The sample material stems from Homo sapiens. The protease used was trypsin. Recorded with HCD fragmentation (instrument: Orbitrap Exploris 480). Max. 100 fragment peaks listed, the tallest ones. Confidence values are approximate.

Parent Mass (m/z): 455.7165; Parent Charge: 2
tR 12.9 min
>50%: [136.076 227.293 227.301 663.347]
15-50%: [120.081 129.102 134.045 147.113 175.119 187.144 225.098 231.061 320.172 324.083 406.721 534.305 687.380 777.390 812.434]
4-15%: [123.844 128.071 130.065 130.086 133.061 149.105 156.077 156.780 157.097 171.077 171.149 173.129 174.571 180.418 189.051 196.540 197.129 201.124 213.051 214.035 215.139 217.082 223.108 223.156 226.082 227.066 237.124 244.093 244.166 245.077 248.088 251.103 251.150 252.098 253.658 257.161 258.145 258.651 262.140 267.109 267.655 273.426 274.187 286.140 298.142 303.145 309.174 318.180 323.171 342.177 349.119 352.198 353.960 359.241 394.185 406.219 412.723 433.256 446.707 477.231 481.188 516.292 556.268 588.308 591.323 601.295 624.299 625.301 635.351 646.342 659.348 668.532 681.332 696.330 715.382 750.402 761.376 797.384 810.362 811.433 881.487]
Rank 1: YRITEND (very likely, 95%)
Monoisotopic mass: 909.4192 Da
Backbone bonds with an ion: 5 of 6
From protein: Apolipoprotein B-100 (APOB, P04114)
Protein positions: 2149-2155
Organism: Homo sapiens
Termini: one end was not made by the enzyme
Residues whose order the peaks leave open: Y1-R2
Fragment matches: 134.045: y1; 248.088: y2; 320.172: b2; 433.256: b3; 534.305: b4; 267.655: b4(2+); 663.347: b5; 777.390: b6; 231.061: y2-NH3; 303.145: b2-NH3; 516.292: b4-H2O; 258.651: b4-H2O(2+); 323.171: b5-H2O(2+); 635.351: a5; 136.076: imm. Y